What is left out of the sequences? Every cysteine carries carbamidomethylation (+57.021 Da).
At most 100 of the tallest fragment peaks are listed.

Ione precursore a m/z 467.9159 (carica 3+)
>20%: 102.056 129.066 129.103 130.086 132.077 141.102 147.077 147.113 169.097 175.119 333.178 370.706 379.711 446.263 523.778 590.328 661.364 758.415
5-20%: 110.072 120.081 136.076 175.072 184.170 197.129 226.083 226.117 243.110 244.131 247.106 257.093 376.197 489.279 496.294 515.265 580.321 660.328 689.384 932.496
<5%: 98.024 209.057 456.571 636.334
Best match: NQINDKDKLGEK
Assignment confidence: 0.99
Mods: none | Chemical formula: C58H100N18O22 | Calculated mass: 1400.7260 Da | Precursor mass error: -0.1 ppm | Bond coverage: 6 of 11 | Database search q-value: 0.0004 | Organism: Leishmania mexicana | Residues whose order the peaks leave open: N1-Q2, N4-K6, D7-K8, G10-E11
Peak labels: 102.06 [E immonium] | 129.10 [y1-H2O] | 130.09 [y1-NH3] | 147.11 [y1] | 226.08 [b2-NH3] | 243.11 [b2] | 333.18 [y3] | 446.26 [y4] | 515.27 [y9-NH3++] | 523.78 [y9++] | 580.32 [y10++] | 689.38 [y6]

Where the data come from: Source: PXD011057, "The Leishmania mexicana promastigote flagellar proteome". Source organism: Leishmania mexicana MHOM/GT/2001/U1103. Experimental condition: run type: fraction series; time: promastigote stage; material: deflagellated cell bodies; extract: detergent-soluble (1% octylglucoside supernatant); fraction: gel slice 3. The digestion used trypsin. Instrument used: Q Exactive.